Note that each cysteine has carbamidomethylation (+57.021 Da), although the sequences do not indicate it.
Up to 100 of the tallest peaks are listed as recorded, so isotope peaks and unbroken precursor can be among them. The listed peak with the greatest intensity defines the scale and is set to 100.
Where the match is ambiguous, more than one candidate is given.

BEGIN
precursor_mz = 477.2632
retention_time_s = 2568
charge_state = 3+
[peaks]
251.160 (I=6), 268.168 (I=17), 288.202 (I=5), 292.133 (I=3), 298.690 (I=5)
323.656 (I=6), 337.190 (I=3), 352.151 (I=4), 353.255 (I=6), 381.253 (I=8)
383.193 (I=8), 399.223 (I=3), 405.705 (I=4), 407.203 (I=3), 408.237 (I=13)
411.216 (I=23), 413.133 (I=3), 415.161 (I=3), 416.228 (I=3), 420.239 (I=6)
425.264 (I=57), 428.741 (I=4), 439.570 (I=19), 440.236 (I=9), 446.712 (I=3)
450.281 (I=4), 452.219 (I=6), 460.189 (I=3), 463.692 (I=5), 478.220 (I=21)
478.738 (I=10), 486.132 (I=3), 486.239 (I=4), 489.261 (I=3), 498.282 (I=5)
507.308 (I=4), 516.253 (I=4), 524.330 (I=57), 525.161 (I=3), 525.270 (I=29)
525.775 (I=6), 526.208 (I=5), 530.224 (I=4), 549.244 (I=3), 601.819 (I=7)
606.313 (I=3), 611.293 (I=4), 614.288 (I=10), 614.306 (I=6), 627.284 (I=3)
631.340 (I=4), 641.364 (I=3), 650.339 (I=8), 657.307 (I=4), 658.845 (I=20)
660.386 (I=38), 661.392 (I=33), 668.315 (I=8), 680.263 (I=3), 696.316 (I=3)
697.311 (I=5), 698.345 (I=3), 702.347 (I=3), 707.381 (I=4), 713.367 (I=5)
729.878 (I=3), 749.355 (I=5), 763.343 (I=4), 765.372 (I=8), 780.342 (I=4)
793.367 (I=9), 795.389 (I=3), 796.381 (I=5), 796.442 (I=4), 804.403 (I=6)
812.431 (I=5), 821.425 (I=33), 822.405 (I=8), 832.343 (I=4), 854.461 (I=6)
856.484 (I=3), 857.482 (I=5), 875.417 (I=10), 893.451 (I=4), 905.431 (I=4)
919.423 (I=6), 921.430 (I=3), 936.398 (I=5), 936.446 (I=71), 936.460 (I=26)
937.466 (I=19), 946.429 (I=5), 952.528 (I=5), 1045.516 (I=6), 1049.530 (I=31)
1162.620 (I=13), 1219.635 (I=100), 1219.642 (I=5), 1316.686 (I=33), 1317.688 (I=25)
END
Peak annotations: 288.202 = y2, 425.264 = y3, 524.330 = y4, 821.425 = y6, 411.216 = y6^2, 936.446 = y7, 1049.530 = y8, 525.270 = y8^2, 1162.620 = y9, 1219.635 = y10, 1316.686 = y11, 658.845 = y11^2, 439.570 = y11^3, 268.168 = b3, 381.253 = b4, 408.237 = y3-NH3, 507.308 = y4-NH3, 804.403 = y6-NH3, 919.423 = y7-NH3, 601.819 = y10-NH3^2, 650.339 = y11-NH3^2, 353.255 = a4, 399.223 = GLID internal, 526.208 = IDCH internal, 525.775 = y8^2+i, 1317.688 = y11+i
Candidate sequences:
1. LPGLIDCHVHLR	99%
PTMs: only the fixed ones | Chemical formula: C63H104N20O16S | Mass error: +1.2 ppm | Intensity explained: 57% | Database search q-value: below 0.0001

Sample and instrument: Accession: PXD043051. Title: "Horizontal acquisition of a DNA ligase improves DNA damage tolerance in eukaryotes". The material is from Adineta vaga. Recorded for this sample: material: whole animal soluble protein extract. The proteins underwent trypsin digestion. The instrument was timsTOF Pro.